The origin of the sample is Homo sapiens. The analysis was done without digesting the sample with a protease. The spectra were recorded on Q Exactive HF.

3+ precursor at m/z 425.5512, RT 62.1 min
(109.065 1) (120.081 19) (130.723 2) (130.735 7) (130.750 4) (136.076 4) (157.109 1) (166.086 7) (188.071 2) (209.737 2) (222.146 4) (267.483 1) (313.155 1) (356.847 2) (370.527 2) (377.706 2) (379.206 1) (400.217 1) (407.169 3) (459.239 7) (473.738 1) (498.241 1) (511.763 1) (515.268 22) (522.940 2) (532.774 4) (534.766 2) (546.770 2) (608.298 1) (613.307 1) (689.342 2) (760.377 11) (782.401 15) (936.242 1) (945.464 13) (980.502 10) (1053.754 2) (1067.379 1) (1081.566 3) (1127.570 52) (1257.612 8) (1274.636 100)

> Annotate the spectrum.
1274.636 = prec, 515.268 = b(4), 120.081 = Imm-F, 782.401 = b(7)-NH3, 945.464 = b(8)-NH3, 760.377 = y(6), 166.086 = y(1), 136.076 = Imm-Y, 546.770 = b(9)-NH3 2+, 689.342 = y(5), 498.241 = b(4)-NH3, 313.155 = y(2), 157.109 = b(2) 2+, 400.217 = b(7) 2+

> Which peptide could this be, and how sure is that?
RRSDAGRYFF (very high, 99%)

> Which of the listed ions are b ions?
b2, b4 and b7.

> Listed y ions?
y1, y2, y5 and y6.

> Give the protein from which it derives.
Sialic acid-binding Ig-like lectin 9 (SIGLEC9, Q9Y336), residues 110 to 119.

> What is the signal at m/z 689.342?
m/z 689.342 is assigned as y(5), that is, the last 5 residues (GRYFF), charge 1+.